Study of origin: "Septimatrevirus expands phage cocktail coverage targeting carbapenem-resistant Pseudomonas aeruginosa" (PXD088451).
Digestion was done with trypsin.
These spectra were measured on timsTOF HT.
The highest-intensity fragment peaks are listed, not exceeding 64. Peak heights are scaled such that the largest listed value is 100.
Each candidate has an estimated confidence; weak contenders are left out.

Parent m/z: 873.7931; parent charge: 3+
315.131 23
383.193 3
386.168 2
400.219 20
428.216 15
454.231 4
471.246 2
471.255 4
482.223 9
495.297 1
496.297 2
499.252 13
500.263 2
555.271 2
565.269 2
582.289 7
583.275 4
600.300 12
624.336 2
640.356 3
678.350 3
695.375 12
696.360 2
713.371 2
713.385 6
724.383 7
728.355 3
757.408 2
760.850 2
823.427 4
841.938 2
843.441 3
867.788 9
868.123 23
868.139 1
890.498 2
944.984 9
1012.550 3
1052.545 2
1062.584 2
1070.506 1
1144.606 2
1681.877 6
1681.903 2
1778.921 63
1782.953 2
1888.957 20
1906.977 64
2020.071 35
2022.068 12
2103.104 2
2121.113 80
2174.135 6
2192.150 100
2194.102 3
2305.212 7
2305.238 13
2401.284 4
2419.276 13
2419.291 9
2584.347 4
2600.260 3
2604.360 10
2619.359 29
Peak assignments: 724.38 y6, 728.36 y12++, 1681.88 y14 +LI, 1778.92 y15 +P, 1906.98 y16 +Q, 2020.07 y17 +I, 2121.11 y18 +T, 2192.15 y19 +A, 2305.24 y20 +I, 2419.28 y21 +N, 315.13 b3 +AEN, 428.22 b4 +I, 499.25 b5 +A, 600.30 b6 +T, 713.39 b7 +I, 1888.96 y16-H2O, 944.98 y16-H2O++, 2103.10 y18-H2O, 1052.55 y18-NH3++, 2174.14 y19-H2O, 1144.61 y20-NH3++, 2401.28 y21-H2O, 482.22 b5-NH3, 582.29 b6-H2O, 583.28 b6-NH3, 695.38 b7-H2O, 696.36 b7-NH3, 823.43 b8-H2O, 400.22 a4, 471.26 a5, 867.79 prec-H2O+++, 868.12 prec-NH3+++, 2619.36 prec
Best match: AENIATIQPLITWVDTEHNAVQR
Estimated probability: 90%
Modifications: none; Chemical formula: C115H183N33O37; Precursor error: +4.7 ppm; Explained intensity: 86%; Bond coverage: 10 of 22; Protein: Baseplate (A0A6M4B767); Protein positions: 46-68